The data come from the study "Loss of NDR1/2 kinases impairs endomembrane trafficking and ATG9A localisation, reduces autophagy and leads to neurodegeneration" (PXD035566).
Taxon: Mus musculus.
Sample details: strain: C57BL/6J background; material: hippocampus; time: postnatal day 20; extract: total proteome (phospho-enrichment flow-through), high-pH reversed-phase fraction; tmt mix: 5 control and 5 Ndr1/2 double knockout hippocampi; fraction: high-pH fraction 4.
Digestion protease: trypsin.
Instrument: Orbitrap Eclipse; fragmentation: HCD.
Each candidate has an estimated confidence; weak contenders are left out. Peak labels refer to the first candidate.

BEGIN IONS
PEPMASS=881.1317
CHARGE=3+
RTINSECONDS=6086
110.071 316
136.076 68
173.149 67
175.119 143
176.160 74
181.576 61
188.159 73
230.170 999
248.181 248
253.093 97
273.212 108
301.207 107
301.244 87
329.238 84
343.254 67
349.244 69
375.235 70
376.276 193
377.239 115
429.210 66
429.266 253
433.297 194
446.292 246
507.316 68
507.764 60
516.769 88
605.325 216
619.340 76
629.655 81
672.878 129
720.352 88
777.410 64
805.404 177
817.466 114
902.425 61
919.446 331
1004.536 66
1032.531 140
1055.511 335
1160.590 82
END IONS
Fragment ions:
175.119: y(1) +R
375.235: y(3) +VT
605.325: y(5) +TE
720.352: y(6) +D
429.210: y(7)^2 +H
1055.511: y(9) +PT
301.207: b(1) +(tmt)-A
429.266: b(2) +Q
619.340: b(3) +W(kyn)
805.404: b(5) +GE
919.446: b(6) +N
1032.531: b(7) +L
1160.590: b(8) +Q
902.425: b(6)-NH3
273.212: a(1)
777.410: a(5)
1004.536: a(7)
253.093: int HD
110.071: immonium H
230.170: whole tag
Rank 1: (tmt)-AQW(kyn)GENLQVTLIPTHDTEVTR, probability 90%
Modifications: a TMT 6/10/11-plex tag on the N-terminus and oxidation to kynurenine on W3; Theoretical neutral mass: 2640.3710 Da; Precursor mass error: +0.8 ppm; Intensity explained: 63%; Bonds covered: 13 of 20; Organism: Mus musculus